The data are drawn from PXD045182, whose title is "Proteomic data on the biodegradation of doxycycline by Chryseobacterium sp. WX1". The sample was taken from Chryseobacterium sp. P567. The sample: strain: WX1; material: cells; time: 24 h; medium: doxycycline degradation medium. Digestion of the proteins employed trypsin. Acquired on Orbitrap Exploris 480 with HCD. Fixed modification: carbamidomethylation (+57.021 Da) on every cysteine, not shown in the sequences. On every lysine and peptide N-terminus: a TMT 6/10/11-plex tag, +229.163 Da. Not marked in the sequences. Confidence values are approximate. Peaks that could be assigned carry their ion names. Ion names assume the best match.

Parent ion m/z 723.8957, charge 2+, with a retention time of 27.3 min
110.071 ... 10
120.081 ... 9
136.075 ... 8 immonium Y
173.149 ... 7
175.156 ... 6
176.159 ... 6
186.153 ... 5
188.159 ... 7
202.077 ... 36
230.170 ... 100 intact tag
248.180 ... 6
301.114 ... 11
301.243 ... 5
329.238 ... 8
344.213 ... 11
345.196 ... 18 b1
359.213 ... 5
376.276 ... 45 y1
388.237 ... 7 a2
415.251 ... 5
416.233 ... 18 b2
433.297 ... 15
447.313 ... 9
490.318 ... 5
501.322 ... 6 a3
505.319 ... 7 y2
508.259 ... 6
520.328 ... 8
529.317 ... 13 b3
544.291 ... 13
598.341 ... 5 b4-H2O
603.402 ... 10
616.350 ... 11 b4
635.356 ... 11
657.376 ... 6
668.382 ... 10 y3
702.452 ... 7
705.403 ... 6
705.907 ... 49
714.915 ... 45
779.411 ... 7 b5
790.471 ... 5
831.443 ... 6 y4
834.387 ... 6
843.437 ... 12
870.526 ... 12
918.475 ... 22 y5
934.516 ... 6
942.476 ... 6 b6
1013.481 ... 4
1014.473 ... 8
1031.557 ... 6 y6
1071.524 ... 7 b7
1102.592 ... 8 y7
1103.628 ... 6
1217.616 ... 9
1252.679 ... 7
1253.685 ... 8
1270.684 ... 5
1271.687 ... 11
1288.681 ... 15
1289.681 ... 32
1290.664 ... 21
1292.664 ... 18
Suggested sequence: N[Deamidated]AISYYEK [0.99]
Modifications: deamidation on N1
Molecular formula: C61[13C]8H105N11[15N]2O20
Error: -2.7 ppm
Bond coverage: 7 of 7
Neutral mass: 1445.777 Da
Order not shown by the fragments: none